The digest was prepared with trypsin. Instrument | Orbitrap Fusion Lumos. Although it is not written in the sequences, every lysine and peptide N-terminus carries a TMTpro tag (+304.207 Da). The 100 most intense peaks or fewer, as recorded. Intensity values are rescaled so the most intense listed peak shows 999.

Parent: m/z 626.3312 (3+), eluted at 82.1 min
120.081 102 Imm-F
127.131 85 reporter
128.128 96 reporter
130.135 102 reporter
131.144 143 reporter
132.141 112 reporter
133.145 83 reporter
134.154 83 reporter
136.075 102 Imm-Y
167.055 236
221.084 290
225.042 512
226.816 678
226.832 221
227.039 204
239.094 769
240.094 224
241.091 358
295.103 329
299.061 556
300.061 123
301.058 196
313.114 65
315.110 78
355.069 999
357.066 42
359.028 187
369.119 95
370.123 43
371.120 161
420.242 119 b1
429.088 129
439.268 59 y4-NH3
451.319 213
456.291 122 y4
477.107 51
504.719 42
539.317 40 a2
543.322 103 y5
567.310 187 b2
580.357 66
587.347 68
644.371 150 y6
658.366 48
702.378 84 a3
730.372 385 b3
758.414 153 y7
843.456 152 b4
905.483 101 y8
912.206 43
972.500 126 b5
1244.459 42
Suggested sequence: DFYLEFNTSPAIR
Match probability: 99%
Modifications: only the fixed ones
Formula: C81[13C]7H130N18[15N]2O25
Theoretical neutral mass: 1875.9692 Da
Precursor error: +1.4 ppm
Explained intensity: 28%
Backbone bonds with an ion: 9 of 12
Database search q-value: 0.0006
Measured neutral mass: 1875.972 Da
Order taken from the database: P10-R13